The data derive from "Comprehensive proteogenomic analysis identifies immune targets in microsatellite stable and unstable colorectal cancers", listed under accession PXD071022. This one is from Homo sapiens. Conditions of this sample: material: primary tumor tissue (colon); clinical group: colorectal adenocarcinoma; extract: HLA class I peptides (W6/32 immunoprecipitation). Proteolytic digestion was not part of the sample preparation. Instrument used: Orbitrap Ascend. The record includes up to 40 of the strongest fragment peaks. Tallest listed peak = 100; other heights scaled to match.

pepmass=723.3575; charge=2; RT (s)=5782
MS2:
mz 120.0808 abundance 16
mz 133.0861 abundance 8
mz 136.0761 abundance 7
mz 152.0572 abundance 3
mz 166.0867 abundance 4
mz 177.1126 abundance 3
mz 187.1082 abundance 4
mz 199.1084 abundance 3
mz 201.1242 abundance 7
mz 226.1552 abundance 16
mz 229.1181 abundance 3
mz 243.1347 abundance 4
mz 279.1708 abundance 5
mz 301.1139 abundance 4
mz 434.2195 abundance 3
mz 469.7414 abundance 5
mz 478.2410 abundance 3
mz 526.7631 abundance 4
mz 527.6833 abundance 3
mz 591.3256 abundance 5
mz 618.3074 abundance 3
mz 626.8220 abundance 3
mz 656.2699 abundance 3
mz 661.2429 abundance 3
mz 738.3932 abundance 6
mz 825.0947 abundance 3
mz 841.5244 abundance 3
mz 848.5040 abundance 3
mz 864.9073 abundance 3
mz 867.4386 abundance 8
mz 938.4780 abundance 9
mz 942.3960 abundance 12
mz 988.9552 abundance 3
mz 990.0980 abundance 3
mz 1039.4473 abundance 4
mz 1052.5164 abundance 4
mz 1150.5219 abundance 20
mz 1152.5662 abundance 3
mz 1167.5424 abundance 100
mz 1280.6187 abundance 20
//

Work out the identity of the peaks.
166.0867 y1 +F, 279.1708 y2 +L, 226.1552 b2 +KP, 478.2410 b4 +HD, 591.3256 b5 +I, 738.3932 b6 +F, 867.4386 b7 +E, 434.2195 b7++, 938.4780 b8 +A, 469.7414 b8++, 1052.5164 b9 +N, 526.7631 b9++, 1167.5424 b10 +D, 1280.6187 b11 +L, 1150.5219 b10-NH3, 201.1242 internal DI-CO, 229.1181 internal DI, 301.1139 internal AND, 120.0808 immonium F

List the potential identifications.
{"KPHDIFEANDLF": 0.99}